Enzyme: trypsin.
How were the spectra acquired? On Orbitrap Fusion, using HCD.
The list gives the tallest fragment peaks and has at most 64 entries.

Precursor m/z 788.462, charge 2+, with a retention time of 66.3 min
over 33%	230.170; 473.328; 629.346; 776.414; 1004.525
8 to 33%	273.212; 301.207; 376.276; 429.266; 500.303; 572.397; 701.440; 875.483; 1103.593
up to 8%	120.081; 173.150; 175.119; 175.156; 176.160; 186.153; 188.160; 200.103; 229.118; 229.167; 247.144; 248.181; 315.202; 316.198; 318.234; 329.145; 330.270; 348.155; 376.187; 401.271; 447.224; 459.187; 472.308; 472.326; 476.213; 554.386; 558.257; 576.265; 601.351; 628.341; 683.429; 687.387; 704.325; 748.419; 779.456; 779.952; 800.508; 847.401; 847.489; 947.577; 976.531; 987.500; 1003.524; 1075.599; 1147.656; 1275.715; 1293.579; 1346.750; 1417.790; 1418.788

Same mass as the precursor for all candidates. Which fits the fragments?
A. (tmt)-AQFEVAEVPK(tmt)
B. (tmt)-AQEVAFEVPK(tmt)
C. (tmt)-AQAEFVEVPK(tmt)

(tmt)-AQAEFVEVPK(tmt), choice C. Ion types: b and y; matched: 11 for A, 11 for B and 16 for C.

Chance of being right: 99%
What each peak is: 376.276: y1, 473.328: y2, 572.397: y3, 701.440: y4, 800.508: y5, 947.577: y6, 1147.656: y8, 1275.715: y9, 301.207: b1, 429.266: b2, 500.303: b3, 629.346: b4, 776.414: b5, 875.483: b6, 1004.525: b7, 1103.593: b8, 554.386: y3-18, 683.429: y4-18, 987.500: b7-17, 273.212: a1, 401.271: a2, 472.308: a3, 601.351: a4, 748.419: a5, 847.489: a6, 976.531: a7, 1075.599: a8, 779.456: p-18^2, 779.952: p-17^2, 200.103: internal QA, 229.118: internal VE, 247.144: internal FV, 329.145: internal QAE, 348.155: internal AEF, 376.187: internal EFV, 447.224: internal AEFV, 476.213: internal QAEF, 120.081: Imm-F, 230.170: intact tag